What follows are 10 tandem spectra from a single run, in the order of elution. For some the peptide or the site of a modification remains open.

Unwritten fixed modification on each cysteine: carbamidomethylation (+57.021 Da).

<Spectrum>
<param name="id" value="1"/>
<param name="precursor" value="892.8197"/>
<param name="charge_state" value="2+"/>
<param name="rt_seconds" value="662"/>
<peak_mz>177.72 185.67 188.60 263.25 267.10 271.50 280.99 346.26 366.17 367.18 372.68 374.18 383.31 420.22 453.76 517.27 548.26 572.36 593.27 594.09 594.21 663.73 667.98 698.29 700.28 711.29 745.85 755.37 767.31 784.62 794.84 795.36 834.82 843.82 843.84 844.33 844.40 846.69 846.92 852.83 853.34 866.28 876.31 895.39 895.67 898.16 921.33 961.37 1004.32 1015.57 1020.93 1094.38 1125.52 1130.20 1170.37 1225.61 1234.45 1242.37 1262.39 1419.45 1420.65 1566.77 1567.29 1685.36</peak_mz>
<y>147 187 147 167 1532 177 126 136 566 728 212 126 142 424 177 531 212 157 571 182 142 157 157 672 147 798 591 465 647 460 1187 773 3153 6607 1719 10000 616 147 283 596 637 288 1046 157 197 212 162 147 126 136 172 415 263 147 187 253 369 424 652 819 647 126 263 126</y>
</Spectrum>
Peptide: HEVSAS[+79.9663]TQS[+79.9663]T[+79.9663]PASSR
Match probability: 0.50
Alternative assignments: HEVS[+79.9663]ASTQS[+79.9663]T[+79.9663]PASSR (0.10)
These differ only in where the modification sits.
Precursor neutral mass: 1783.625 Da
Annotated peaks (top candidate): y4+ 420.22, y5+ 517.27, y6+ 698.29, y9+ 1094.38, y12+ 1419.45, b2+ 267.10, b3+ 366.17, y7-H3PO4+ 767.31, y11-H3PO4+ 1234.45, b6-H3PO4+ 593.27, b10-H3PO4+ 1170.37, precursor-H3PO4++ 843.82, precursor-H3PO4++ 13C 844.33

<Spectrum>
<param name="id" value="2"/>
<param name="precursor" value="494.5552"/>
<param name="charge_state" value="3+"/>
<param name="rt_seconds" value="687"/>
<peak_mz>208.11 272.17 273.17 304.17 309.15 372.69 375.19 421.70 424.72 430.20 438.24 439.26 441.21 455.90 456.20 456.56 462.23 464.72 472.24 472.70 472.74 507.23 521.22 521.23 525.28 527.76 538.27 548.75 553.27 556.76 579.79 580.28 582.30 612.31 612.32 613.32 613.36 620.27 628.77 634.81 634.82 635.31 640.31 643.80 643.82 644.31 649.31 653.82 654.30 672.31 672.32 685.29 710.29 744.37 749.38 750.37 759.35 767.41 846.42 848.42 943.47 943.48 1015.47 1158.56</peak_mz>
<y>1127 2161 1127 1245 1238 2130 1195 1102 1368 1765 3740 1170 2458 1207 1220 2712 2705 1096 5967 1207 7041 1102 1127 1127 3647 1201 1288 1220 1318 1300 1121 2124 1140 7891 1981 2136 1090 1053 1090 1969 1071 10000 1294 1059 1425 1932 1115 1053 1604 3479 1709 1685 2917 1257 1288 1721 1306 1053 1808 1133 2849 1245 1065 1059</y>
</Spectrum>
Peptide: PQSQPPHSSPS[+79.9663]PR
Match probability: 0.95
Calculated monoisotopic mass: 1480.6460 Da | Error: -1.5 ppm | Precursor neutral mass: 1480.644 Da
Annotated peaks: y2+ 272.17, y6+ 710.29, y8++ 472.70, y9++ 521.23, y11++ 628.77, b4+ 441.21, b5+ 538.27, b6+ 635.31, b8++ 430.20, y4-H3PO4+ 438.24, y5-H3PO4+ 525.28, y6-H3PO4+ 612.31, y7-H3PO4+ 749.38, y7-H3PO4++ 375.19, y8-H3PO4+ 846.42, y9-H3PO4+ 943.47, y9-H3PO4++ 472.24, y11-H3PO4+ 1158.56, y11-H3PO4++ 579.79, y11-NH3++ 620.27, y12-H3PO4++ 643.82, b2-H2O+ 208.11, b8-NH3++ 421.70, b9-H2O++ 464.72, b11-H3PO4++ 556.76, y9-H3PO4++ 13C 472.74

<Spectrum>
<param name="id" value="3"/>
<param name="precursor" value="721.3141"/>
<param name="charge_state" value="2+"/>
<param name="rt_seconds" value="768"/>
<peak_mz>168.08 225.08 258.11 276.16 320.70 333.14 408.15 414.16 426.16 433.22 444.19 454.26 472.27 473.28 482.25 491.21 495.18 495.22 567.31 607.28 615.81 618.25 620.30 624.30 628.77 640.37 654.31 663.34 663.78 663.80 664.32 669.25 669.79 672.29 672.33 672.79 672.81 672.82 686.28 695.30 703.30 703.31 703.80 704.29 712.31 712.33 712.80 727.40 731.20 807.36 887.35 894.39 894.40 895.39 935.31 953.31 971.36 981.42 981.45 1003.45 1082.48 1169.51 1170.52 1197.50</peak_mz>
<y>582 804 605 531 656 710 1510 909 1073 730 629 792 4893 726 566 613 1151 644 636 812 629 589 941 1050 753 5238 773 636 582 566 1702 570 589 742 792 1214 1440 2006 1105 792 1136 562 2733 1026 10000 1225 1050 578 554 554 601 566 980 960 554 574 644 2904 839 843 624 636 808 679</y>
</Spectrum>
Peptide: QGSSTSS[+79.9663]SPAPVEK
Match probability: 0.50
Alternative assignments: QGSSTSSS[+79.9663]PAPVEK (0.45); QGSSTS[+79.9663]SSPAPVEK (0.05)
These differ only in where the modification sits.
Taxon: Homo sapiens | Precursor neutral mass: 1440.614 Da
Annotated peaks (top candidate): y2+ 276.16, y4+ 472.27, y6+ 640.37, y7+ 727.40, y8+ 894.40, y9+ 981.42, y9++ 491.21, y10+ 1082.48, y11+ 1169.51, y12++ 628.77, y4-H2O+ 454.26, b8-H3PO4+ 704.29, b10-NH3+ 953.31, precursor-H3PO4++ 672.33, precursor-H2O++ 712.31, precursor-NH3++ 712.80, GSST internal 333.14, y11+ 13C 1170.52

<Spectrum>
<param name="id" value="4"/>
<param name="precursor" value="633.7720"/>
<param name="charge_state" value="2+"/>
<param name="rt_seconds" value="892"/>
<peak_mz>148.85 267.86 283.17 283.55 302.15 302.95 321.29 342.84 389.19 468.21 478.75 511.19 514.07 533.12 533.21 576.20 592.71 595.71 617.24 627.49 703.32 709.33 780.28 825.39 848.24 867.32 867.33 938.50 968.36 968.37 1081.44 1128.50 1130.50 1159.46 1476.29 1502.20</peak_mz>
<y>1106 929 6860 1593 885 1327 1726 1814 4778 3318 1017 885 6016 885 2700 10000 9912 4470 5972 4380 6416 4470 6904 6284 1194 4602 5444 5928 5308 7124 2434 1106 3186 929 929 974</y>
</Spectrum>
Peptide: NAITSSY[+79.9663]SSTR
Match probability: 0.70
Precursor neutral mass: 1265.529 Da
Annotated peaks: y6+ 780.28, y7+ 867.33, y8+ 968.37, y9+ 1081.44

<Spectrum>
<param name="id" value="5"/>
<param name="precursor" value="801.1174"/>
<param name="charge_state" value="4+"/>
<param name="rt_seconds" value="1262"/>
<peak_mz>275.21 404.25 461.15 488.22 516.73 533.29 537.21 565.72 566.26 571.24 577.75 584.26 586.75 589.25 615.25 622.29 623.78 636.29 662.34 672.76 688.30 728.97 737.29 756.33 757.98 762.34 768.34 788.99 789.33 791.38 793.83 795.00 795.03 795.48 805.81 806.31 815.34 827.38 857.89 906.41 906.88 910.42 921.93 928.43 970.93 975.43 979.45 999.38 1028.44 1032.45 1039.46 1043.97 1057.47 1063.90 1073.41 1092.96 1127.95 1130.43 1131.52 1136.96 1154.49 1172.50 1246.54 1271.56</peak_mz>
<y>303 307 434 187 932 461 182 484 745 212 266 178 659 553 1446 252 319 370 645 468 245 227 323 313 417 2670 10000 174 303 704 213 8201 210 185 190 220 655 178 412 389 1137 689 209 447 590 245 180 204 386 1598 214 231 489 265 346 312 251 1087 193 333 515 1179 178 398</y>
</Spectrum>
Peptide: LGPAEAGMLEKLEFEDEAVEDSESGVYMR
Match probability: 0.60
Precursor neutral mass: 3200.440 Da
Annotated peaks: y8+ 928.43, y10+ 1172.50, y10++ 586.75, y11+ 1271.56, y11++ 636.29, y8-H2O+ 910.42, y10-H2O+ 1154.49, y10-H2O++ 577.75, y18-H2O++ 1043.97, b17-NH3++ 921.93

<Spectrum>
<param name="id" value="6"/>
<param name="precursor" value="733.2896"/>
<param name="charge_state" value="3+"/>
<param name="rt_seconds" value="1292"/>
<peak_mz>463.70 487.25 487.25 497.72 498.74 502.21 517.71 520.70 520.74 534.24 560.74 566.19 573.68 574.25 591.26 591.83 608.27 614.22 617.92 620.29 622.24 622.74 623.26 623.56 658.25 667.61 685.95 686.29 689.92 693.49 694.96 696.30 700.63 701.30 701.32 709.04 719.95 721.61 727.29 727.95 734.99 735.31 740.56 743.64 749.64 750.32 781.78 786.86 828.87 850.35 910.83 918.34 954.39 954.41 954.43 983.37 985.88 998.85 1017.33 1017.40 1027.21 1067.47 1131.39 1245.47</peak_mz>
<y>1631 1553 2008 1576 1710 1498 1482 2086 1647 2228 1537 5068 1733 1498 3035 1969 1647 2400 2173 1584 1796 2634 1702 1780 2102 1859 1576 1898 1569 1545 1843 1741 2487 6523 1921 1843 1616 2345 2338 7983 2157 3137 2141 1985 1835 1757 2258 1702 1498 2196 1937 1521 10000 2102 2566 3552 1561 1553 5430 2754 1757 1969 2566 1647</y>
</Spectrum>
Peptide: no reliable match
Precursor neutral mass: 2196.847 Da

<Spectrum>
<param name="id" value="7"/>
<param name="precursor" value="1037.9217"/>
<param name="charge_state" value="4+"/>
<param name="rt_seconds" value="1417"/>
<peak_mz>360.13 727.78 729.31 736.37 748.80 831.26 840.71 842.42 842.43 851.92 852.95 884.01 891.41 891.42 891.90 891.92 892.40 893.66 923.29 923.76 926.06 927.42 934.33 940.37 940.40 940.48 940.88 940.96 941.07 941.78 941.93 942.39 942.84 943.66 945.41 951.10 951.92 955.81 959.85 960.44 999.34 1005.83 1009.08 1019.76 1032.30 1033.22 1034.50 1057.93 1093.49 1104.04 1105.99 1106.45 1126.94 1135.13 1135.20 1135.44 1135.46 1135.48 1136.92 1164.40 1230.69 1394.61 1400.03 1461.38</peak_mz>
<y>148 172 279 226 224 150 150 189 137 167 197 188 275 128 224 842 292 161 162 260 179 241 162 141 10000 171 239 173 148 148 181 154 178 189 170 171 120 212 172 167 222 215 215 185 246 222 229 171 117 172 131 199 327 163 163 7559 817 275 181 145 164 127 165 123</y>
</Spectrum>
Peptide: unknown
Precursor neutral mass: 4147.658 Da

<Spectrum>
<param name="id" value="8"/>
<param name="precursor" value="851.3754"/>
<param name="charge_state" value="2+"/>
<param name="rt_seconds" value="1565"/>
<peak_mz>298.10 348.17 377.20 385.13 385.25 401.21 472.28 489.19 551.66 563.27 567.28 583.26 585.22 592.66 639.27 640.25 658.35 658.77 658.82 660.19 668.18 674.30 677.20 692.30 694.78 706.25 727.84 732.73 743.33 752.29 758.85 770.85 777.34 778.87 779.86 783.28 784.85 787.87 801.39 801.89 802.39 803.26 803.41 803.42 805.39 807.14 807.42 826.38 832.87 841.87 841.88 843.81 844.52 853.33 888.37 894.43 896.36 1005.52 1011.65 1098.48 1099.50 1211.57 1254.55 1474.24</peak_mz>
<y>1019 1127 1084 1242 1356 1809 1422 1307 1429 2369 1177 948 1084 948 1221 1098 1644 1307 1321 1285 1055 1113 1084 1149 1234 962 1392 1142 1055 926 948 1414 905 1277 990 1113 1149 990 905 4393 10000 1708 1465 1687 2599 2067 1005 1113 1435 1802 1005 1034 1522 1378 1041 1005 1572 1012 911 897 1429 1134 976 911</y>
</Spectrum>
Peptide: NTAS[+79.9663]QNSILEEGETK selected as M+1
Match probability: 0.75
Precursor neutral mass: 1700.736 Da (M+1 peak)
Annotated peaks: y3+ 377.20, y5+ 563.27, y6+ 692.30, y7+ 805.39, y9+ 1005.52, y13++ 743.33, b7+ 783.28, b8+ 896.36, y6-H2O+ 674.30, y12-H3PO4++ 658.82, y14-H2O++ 784.85, precursor-H3PO4++ 801.89, precursor-H2O++ 841.87, precursor-H3PO4++ 13C 802.39

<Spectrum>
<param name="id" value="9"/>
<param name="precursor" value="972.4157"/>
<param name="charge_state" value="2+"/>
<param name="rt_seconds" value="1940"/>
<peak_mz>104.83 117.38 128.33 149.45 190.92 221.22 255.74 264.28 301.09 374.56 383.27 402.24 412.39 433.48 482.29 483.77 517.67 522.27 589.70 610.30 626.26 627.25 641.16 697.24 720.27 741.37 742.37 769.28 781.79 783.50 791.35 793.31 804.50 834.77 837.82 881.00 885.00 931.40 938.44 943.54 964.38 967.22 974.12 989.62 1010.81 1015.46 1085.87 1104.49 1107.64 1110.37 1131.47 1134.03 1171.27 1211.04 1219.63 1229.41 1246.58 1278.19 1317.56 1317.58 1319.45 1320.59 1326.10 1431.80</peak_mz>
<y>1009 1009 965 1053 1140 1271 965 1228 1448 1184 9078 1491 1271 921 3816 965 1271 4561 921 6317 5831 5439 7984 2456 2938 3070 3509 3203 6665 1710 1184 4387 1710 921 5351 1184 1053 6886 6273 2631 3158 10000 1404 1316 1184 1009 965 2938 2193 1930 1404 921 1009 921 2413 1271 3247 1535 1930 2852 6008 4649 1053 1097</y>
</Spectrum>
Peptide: none found
Precursor neutral mass: 1942.817 Da

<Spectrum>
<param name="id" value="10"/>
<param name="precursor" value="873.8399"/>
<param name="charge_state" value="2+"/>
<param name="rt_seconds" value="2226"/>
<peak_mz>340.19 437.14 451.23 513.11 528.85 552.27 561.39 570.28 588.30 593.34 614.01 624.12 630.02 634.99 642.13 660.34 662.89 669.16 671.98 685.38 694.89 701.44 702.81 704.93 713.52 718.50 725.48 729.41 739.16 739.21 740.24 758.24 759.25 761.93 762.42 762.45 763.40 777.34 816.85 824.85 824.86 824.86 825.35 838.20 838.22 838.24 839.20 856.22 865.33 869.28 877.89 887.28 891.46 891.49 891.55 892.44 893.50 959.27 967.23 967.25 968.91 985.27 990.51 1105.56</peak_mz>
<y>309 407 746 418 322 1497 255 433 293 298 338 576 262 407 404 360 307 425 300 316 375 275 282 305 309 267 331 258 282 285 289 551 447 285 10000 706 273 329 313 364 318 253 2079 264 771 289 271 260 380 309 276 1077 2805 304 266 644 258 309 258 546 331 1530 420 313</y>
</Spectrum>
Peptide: EDS[+79.9663]DDDVEPITEFR
Match probability: 0.99
Calculated monoisotopic mass: 1745.6669 Da | Error: -1.0 ppm | Taxon: Homo sapiens | Precursor neutral mass: 1745.665 Da
Annotated peaks: y3+ 451.23, y4+ 552.27, y6+ 762.42, y7+ 891.46, y8+ 990.51, y9+ 1105.56, b5+ 642.13, b7+ 856.22, b8+ 985.27, y12-H3PO4++ 702.81, b5-H2O+ 624.12, b7-H3PO4+ 758.24, b7-H2O+ 838.22, b8-H3PO4+ 887.28, b8-H2O+ 967.25, precursor-H3PO4++ 824.86, precursor-NH3++ 865.33, PITEF internal 588.30

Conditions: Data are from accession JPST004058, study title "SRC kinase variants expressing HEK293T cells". Taxonomy: Homo sapiens. Recorded for this sample: strain: HEK293T; material: cell lysate; extract: TiO2 phosphopeptide enrichment. Digestion of the proteins employed trypsin.